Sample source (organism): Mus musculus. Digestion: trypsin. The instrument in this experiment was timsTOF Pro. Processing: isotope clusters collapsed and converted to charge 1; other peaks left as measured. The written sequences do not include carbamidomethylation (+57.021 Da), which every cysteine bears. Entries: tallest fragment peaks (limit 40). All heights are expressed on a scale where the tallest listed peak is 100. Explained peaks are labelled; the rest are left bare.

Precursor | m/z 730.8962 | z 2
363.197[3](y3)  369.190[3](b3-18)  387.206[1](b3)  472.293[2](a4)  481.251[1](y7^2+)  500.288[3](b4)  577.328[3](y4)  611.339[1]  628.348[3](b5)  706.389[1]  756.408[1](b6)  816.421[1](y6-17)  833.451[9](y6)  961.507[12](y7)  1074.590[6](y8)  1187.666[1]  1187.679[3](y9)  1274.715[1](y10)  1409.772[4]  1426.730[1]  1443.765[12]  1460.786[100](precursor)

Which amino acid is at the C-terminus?
R, that is, arginine.

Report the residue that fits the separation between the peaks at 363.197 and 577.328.
Here the gap is 214.131, a match for lysine (K) with hydroxyisobutyrylation with its residue mass of 214.132.

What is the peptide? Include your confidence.
- WSLLQQQK(+86.04)TSR | 90%

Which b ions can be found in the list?
b3, b4, b5 and b6.

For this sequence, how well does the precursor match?
Since the calculated m/z is 730.8964, the error works out to -0.3 ppm.

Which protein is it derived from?
Keratin, type II cytoskeletal 8 (Krt8, P11679), residues 129 to 139.

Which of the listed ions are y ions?
y3, y4, y6, y7, y8, y9 and y10.